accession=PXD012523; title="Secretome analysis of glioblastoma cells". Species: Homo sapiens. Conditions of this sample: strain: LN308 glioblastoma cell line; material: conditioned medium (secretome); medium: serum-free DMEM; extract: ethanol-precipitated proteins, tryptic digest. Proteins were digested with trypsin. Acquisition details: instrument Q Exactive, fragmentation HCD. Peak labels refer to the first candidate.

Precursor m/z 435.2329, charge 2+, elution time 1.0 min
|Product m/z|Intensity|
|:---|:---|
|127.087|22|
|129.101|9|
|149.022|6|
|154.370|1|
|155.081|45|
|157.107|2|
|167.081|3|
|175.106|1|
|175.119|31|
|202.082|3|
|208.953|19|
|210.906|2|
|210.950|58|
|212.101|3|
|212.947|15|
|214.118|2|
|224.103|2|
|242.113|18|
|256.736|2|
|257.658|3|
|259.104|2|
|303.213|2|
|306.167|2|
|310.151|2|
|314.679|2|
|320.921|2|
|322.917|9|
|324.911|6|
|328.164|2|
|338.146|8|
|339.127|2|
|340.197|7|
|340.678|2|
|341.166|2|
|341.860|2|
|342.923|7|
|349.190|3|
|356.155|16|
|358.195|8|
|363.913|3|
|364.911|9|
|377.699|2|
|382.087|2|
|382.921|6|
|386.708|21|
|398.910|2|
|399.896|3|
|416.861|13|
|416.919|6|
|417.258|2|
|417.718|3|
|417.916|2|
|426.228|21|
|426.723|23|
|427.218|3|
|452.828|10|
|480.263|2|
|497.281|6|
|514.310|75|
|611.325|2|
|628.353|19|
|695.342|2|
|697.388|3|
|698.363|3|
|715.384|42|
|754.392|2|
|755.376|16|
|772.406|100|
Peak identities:
127.09  a2
155.08  b2
157.11  y1-18
175.12  y1
202.08  internal-SN
212.10  internal-NP
214.12  a3
224.10  b3-18
242.11  b3
257.66  y4(2+)
259.10  internal-GSN
303.21  y2
306.17  y5-17(2+)
314.68  y5(2+)
328.16  a4
338.15  b4-18
339.13  b4-17
340.20  internal-PNK
349.19  y6-18(2+)
356.16  b4
358.20  y6(2+)
377.70  y7-18(2+)
386.71  y7(2+)
417.26  y3
426.23  p-18(2+)
426.72  p-17(2+)
497.28  y4-17
514.31  y4
611.33  y5-17
628.35  y5
695.34  b7
698.36  y6-17
715.38  y6
754.39  y7-18
755.38  y7-17
772.41  y7
Suggested sequence: PGSNPNKR
Certainty: 0.99
Chemical formula: C35H60N14O12 | Calculated monoisotopic mass: 868.4515 Da | Intensity explained: 71% | Cleavages seen: 7 of 7 | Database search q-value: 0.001 | Protein match: Heterogeneous nuclear ribonucleoprotein L (HNRNPL, P14866) | Protein's organism: Homo sapiens | Observed mass: 868.451 Da